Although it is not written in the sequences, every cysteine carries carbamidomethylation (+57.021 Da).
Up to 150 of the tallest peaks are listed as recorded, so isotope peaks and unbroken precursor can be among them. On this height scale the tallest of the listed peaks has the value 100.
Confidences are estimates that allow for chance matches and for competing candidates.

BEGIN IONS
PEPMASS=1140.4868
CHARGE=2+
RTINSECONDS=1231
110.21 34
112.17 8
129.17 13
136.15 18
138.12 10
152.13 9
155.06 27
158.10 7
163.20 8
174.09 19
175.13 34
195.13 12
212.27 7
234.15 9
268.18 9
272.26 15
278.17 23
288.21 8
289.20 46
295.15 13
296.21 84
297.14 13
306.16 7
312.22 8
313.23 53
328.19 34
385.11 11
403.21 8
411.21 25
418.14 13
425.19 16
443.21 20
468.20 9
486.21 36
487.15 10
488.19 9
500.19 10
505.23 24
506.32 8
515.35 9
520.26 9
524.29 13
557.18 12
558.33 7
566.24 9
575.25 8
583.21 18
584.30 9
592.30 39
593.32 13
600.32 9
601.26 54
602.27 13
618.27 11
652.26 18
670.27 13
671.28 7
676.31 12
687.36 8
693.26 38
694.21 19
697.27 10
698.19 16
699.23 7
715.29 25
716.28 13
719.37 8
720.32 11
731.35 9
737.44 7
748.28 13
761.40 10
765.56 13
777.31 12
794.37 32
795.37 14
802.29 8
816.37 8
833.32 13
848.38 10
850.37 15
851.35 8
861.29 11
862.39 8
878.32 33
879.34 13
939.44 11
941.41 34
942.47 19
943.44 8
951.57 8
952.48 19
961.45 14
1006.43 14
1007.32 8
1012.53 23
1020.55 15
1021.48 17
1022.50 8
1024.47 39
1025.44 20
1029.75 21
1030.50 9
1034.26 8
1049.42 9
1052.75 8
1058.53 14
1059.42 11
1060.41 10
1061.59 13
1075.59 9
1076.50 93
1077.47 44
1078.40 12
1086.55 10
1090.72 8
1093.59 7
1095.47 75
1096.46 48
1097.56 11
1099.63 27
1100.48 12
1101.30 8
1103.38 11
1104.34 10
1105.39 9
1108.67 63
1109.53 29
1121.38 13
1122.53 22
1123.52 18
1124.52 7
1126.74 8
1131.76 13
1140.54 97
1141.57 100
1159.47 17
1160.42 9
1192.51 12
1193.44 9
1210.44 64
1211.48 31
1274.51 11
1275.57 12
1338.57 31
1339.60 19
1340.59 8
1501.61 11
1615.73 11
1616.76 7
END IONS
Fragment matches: y1 +R (175.13); y2 +N (289.20); y3 +E (418.14); y4 +S (505.23); y5 +S (592.30); y6 +T (693.26); y7 +T (794.37); y8 +F (941.41); y10 +AM(+15.99) (1159.47); y11 +D (1274.51); y17++ (1061.59); b3 +TGH (296.21); b4 +W(+3.99) (486.21); b5 +D (601.26); b6 +N (715.29); b7 +Y (878.32); b8 +K (1006.43); b9 +D (1121.38); b10 +A (1192.51); y1-NH3 (158.10); y5-NH3 (575.25); y6-NH3 (676.31); y7-NH3 (777.31); b3-H2O (278.17); b4-H2O (468.20); b5-H2O (583.21); b6-H2O (697.27); b6-NH3 (698.19); b7-NH3 (861.29); a3 (268.18); a6 (687.36); a7 (850.37); a9 (1093.59); prec-H2O++ (1131.76); Imm-H (110.21); Imm-Y (136.15); b4 isotope (487.15); y4 isotope (506.32); b5-H2O isotope (584.30); y5 isotope (593.32); b5 isotope (602.27); y6 isotope (694.21); b6-NH3 isotope (699.23); b6 isotope (716.28); y7 isotope (795.37); b7 isotope (879.34); y8 isotope (942.47); b8 isotope (1007.32); y10 isotope (1160.42); b10 isotope (1193.44)
ID: TGHW(+3.99)DNYKDAM(+15.99)FTTSSENR (90%)
PTMs: oxidation to kynurenine on W4 and oxidation on M11; Mass error: +1.8 ppm; Matched intensity: 35%; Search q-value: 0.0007; Organism: Escherichia coli; Precursor neutral mass: 2278.959 Da

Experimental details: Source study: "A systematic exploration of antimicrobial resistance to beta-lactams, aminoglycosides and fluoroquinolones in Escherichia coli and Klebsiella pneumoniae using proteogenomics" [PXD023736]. Species of origin: Escherichia coli. Clinical Escherichia coli and Klebsiella pneumoniae isolates were profiled by whole genome sequencing, broth microdilution susceptibility testing and shotgun proteomics to see which antimicrobial resistance proteins can be detected by LC-MS/MS and explain resistance to beta-lactams, aminoglycosides and fluoroquinolones. Protein abundances, including porins, were compared between resistant and susceptible isolates. Recorded for this sample: material: cell pellet; medium: Mueller-Hinton II broth; time: overnight culture. Digestion of the proteins employed trypsin. Note that the data were acquired on Orbitrap Fusion Lumos with HCD fragmentation. Fragment tolerance: 0.5 m/z.